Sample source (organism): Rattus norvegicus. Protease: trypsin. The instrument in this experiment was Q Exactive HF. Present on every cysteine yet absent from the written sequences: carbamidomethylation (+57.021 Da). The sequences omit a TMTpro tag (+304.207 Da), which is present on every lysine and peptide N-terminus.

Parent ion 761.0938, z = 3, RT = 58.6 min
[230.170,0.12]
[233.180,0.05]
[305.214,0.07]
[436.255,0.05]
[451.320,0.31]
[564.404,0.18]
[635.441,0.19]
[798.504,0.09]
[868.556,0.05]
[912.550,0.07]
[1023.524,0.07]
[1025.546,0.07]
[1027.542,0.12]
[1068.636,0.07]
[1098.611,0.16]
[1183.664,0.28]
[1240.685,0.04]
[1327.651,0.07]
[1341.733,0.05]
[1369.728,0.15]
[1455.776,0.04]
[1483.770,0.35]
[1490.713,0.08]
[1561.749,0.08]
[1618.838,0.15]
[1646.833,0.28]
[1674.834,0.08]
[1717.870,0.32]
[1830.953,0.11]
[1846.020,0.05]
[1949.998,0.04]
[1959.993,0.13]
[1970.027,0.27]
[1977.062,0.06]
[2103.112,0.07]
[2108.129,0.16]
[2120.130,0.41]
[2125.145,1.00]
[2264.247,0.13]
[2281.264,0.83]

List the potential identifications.
MKAEDGENYAIK
Assignment confidence: 99%
Not ruled out: none

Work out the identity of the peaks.
451.320 -> y1, 564.404 -> y2, 635.441 -> y3, 798.504 -> y4, 912.550 -> y5, 1098.611 -> y7, 1846.020 -> y11, 436.255 -> b1, 868.556 -> b2, 1068.636 -> b4, 1183.664 -> b5, 1240.685 -> b6, 1369.728 -> b7, 1483.770 -> b8, 1646.833 -> b9, 1717.870 -> b10, 1830.953 -> b11, 1341.733 -> a7, 1455.776 -> a8, 1618.838 -> a9, 2281.264 -> precursor, 305.214 -> tag ion

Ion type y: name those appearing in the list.
y1, y2, y3, y4, y5, y7 and y11.

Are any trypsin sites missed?
n = 1; after K2.

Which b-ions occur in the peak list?
b1, b2, b4, b5, b6, b7, b8, b9, b10 and b11.

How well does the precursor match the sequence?
With a calculated m/z of 761.0941, the error comes to -0.4 ppm.